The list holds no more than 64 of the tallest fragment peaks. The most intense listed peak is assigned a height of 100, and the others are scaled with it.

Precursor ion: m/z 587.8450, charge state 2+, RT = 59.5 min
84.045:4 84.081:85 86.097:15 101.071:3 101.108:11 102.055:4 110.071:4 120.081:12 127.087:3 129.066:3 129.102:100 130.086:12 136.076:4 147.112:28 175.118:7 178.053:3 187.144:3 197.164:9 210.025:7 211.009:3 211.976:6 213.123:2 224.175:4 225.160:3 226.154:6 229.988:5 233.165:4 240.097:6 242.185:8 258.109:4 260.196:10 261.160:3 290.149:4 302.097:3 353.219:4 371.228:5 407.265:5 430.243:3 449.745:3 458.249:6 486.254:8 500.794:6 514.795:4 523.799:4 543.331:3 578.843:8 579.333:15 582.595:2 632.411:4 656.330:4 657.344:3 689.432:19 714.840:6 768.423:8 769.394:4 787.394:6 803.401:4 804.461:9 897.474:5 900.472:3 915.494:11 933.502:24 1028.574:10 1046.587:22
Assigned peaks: 147.112 = y1 | 260.196 = y2 | 407.265 = y3 | 632.411 = y5 | 689.432 = y6 | 804.461 = y7 | 933.502 = y8 | 1046.587 = y9 | 523.799 = y9++ | 242.185 = b2 | 371.228 = b3 | 486.254 = b4 | 768.423 = b7 | 915.494 = b8 | 458.249 = b8++ | 1028.574 = b9 | 514.795 = b9++ | 129.102 = y1-H2O | 130.086 = y1-NH3 | 224.175 = b2-H2O | 225.160 = b2-NH3 | 353.219 = b3-H2O | 897.474 = b8-H2O | 101.108 = a1 | 578.843 = precursor-H2O++ | 579.333 = precursor-NH3++ | 226.154 = internal-PK | 233.165 = internal-FL-CO | 261.160 = internal-FL | 302.097 = internal-EDG | 430.243 = internal-GPKF | 84.045 = Imm-E-H2O | 84.081 = Imm-K-NH3 | 86.097 = Imm-L/I | 102.055 = Imm-E | 120.081 = Imm-F
Top hit: KLEDGPKFLK 99%
Modifications: none | Theoretical neutral mass: 1173.6758 Da | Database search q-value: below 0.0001 | Precursor neutral mass: 1173.675 Da

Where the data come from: Species listed for the study: Homo sapiens and Mus musculus. Digestion was done with trypsin. The instrument was Q Exactive.